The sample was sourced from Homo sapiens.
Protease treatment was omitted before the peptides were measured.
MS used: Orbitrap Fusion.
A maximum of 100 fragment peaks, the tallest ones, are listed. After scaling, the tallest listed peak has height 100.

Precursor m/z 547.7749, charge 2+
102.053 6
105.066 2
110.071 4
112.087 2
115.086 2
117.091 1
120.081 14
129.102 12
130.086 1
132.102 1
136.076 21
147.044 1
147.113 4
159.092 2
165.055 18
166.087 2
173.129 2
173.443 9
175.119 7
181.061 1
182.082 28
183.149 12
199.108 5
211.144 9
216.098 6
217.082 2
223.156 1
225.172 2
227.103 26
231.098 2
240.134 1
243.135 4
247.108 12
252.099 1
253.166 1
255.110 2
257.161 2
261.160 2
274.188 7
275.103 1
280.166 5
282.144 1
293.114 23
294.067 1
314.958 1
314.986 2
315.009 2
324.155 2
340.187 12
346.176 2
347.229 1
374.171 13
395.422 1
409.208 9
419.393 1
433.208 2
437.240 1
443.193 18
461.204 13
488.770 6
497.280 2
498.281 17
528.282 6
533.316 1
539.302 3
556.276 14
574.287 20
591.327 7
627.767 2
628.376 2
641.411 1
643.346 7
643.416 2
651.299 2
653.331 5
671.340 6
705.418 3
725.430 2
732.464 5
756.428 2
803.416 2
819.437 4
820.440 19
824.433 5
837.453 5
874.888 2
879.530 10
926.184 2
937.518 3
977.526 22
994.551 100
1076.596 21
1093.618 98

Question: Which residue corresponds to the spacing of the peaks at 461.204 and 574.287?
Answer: They sit 113.083 apart, and that matches leucine or isoleucine (L/I) (residue mass 113.084).

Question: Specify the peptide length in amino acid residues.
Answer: Its length is 9 residues.

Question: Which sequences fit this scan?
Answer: PEFSLPLEY - 99%

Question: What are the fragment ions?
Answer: imm F 120.081, imm Y 136.076, y1 182.082, a2 199.108, b2 227.103, y2-H2O 293.114, internal PLE 340.187, a3 346.176, b3 374.171, a4 433.208, b4-H2O 443.193, b4 461.204, b5-H2O 556.276, b5 574.287, a6 643.346, b6-H2O 653.331, b6 671.340

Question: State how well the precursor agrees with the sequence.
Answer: With a calculated m/z of 547.7739, the error comes to +1.9 ppm.